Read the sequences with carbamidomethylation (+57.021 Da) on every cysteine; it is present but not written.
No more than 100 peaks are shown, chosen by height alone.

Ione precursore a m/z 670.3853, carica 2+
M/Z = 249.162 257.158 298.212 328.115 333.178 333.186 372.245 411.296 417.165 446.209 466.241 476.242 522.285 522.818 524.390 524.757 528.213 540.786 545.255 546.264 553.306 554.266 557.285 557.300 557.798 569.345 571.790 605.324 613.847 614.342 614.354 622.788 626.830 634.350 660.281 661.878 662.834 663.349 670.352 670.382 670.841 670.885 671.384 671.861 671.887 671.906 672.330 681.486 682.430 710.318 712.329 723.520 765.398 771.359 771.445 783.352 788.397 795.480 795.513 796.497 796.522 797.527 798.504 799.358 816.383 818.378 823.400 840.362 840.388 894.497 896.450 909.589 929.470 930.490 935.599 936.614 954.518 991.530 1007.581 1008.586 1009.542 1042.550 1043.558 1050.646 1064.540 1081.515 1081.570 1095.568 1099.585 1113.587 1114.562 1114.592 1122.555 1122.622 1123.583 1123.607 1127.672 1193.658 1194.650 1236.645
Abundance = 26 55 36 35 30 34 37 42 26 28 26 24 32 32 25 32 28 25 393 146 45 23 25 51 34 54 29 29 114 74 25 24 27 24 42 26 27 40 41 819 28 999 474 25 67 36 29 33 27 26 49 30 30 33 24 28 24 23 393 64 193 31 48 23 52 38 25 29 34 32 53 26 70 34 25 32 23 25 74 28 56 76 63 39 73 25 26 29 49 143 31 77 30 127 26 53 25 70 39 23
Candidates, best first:
1) ILALIRDPDDAK, 99%
Bonds covered: 10 of 11; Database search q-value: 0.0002
Interpreted peaks:
298.212 → b3
328.115 → int. DPD
333.178 → y3
411.296 → b4
524.390 → b5
545.255 → y5
553.306 → b10-NH3^2
557.300 → y10^2
557.798 → y10^2+i
605.324 → y11-NH3^2
613.847 → y11^2
614.354 → y11^2+i
660.281 → y6
661.878 → p-NH3^2
670.382 → p^2
670.885 → p^2+i
671.384 → p^2+2i
671.887 → p^2+3i
795.513 → b7
796.522 → b7+i
797.527 → b7+2i
799.358 → y7-NH3
816.383 → y7
929.470 → y8
1007.581 → b9
1008.586 → b9+i
1042.550 → y9
1043.558 → y9+i
1095.568 → y10-H2O
1113.587 → y10
1114.592 → y10+i
1122.622 → b10
1193.658 → b11

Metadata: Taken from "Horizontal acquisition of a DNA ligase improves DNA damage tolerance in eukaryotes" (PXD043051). The material is from Adineta vaga. Sample conditions: material: whole animal soluble protein extract. Cleavage enzyme: trypsin. Instrument | timsTOF Pro.